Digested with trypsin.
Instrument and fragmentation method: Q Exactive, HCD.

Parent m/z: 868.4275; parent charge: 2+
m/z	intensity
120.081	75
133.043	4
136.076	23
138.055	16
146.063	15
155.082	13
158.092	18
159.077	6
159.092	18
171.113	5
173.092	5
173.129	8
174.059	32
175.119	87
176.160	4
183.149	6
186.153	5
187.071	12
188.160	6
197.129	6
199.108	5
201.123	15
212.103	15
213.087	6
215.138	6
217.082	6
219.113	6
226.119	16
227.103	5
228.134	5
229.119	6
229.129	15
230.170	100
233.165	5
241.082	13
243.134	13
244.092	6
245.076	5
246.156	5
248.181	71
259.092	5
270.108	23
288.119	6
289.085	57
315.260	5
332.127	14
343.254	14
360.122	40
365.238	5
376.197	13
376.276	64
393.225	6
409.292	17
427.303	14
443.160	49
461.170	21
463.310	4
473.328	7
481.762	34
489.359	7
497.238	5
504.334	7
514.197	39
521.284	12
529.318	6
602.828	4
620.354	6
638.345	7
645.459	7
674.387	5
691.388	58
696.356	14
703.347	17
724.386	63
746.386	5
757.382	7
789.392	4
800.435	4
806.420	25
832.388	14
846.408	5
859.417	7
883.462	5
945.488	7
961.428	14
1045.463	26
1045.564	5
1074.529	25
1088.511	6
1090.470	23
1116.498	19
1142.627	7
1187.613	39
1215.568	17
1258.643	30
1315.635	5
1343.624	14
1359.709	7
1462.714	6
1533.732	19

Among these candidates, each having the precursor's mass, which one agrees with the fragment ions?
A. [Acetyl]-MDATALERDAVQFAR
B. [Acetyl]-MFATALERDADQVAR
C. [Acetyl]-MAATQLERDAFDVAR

A

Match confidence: 99%
Fragment assignments: 175.12 [y1+], 120.08 [F immonium], 724.39 [y13++], 691.39 [y6+], 289.09 [b2+], 443.16 [b4-H2O+], 360.12 [b3+], 1187.61 [y10-NH3+], 514.20 [b5-H2O+], 481.76 [y8++], 174.06 [b1+], 1258.64 [y11-NH3+], 1045.46 [b9+], 806.42 [y7+], 1074.53 [y9-NH3+], 270.11 [internal DAT-H2O], 461.17 [b4+], 1116.50 [b10+], 158.09 [y1-NH3+], 1215.57 [b11+], 229.13 [y2-NH3+], 146.06 [a1+], 332.13 [a3+], 1343.62 [b12+], 155.08 [internal AT-H2O], 376.20 [y3-NH3+], 243.13 [internal LE], 521.28 [y4+], 187.07 [internal DA], 638.35 [y11++], 945.49 [y8-NH3+], 859.42 [precursor-H2O++], 1359.71 [y12-NH3+], 620.35 [y5+], 393.23 [y3+], 215.14 [internal LE-CO], 219.11 [internal FA], 288.12 [internal DAT], 159.08 [internal DA-CO], 1088.51 [a10+], 1315.64 [a12+], 171.11 [internal AV], 246.16 [y2+], 228.13 [internal VQ], 173.09 [internal AT], 602.83 [y10++], 789.39 [y7-NH3+]